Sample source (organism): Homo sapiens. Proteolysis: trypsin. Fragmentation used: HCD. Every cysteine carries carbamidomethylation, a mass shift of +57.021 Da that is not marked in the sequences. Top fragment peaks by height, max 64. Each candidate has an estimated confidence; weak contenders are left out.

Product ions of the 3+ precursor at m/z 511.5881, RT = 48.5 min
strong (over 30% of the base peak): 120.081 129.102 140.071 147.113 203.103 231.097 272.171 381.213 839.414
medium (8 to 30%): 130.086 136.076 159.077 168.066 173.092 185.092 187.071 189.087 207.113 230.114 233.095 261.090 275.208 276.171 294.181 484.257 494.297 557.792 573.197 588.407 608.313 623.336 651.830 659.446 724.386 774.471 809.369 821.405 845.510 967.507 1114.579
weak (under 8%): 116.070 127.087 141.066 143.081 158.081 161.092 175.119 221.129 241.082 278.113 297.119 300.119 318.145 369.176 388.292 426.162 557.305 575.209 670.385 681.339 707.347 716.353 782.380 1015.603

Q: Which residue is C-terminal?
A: Lysine, written K.

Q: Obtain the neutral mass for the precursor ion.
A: 1531.742 Da; that is (m/z − 1.00728) times 3.

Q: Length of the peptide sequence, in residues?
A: Length: 13 residues.

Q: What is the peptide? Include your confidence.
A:
1) TESTFKN[Deamidated]TEISFK, 99%

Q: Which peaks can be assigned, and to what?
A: {"y1": 147.113, "y2": 294.181, "y3": 381.213, "y4": 494.297, "y5": 623.336, "y6": 724.386, "y7": 839.414, "y8": 967.507, "y8(2+)": 484.257, "y9": 1114.579, "y9(2+)": 557.792, "y10(2+)": 608.313, "y11(2+)": 651.830, "y12(2+)": 716.353, "b2": 231.097, "b7": 809.369, "y1-H2O": 129.102, "y1-NH3": 130.086, "y2-H2O": 276.171, "y7-H2O": 821.405, "y12-H2O(2+)": 707.347, "b3-H2O": 300.119, "a2": 203.103, "internal-ST-CO": 161.092, "internal-ST": 189.087, "imm(F)": 120.081}

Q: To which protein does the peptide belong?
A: Myelin P2 protein (PMP2, P02689), residues 54 to 66.

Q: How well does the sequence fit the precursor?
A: The calculated m/z equals 511.5875; accordingly, the error equals +1.2 ppm.

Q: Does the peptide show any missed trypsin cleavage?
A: 1 in total, after K6.